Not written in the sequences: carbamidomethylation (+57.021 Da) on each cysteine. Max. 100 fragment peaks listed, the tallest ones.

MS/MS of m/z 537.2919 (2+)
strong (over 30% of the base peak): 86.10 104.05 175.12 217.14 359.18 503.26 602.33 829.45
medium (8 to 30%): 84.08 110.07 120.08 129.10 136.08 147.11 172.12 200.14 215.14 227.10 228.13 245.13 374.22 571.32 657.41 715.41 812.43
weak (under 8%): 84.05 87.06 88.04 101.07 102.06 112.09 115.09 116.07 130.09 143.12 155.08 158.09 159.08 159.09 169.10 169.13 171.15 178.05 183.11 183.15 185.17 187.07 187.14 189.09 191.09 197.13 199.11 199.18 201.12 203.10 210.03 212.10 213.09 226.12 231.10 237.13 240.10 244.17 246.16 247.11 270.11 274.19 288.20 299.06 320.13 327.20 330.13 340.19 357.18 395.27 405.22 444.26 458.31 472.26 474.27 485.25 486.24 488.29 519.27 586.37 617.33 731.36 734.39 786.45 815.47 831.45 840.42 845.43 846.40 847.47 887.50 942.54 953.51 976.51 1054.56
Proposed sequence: MINLVEGAAR
Match confidence: 0.99
Mods: none | Molecular formula: C45H80N14O14S | Explained intensity: 65% | Cleavages seen: 8 of 9 | Protein: Potassium-transporting ATPase ATP-binding subunit (kdpB1, A0ABY3YXL4) | Residues: 215-224 | Observed mass: 1072.569 Da | Order not shown by the fragments: G7-A8
Peak assignments: 84.05 E-H2O immonium, 86.10 L/I immonium, 87.06 N immonium, 102.06 E immonium, 104.05 M immonium, 112.09 R-NH3 immonium, 158.09 y1-NH3, 159.08 internal EG-CO, 175.12 y1, 187.07 internal EG, 200.14 internal IN-CO, 217.14 a2, 228.13 internal IN, 245.13 b2, 246.16 y2, 327.20 internal NLV, 359.18 b3, 374.22 y4, 444.26 a4, 472.26 b4, 485.25 y5-H2O, 486.24 y5-NH3, 503.26 y5, 571.32 b5, 602.33 y6, 715.41 y7, 812.43 y8-NH3, 829.45 y8, 942.54 y9

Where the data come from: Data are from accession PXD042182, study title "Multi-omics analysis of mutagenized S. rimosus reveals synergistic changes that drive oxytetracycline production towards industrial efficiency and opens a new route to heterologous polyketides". Species sampled: Streptomyces rimosus subsp. rimosus. Conditions of this sample: material: cells. The proteins underwent trypsin digestion. Spectra from Q Exactive HF. Fragments with a clear isotope pattern were recalculated as singly charged ions.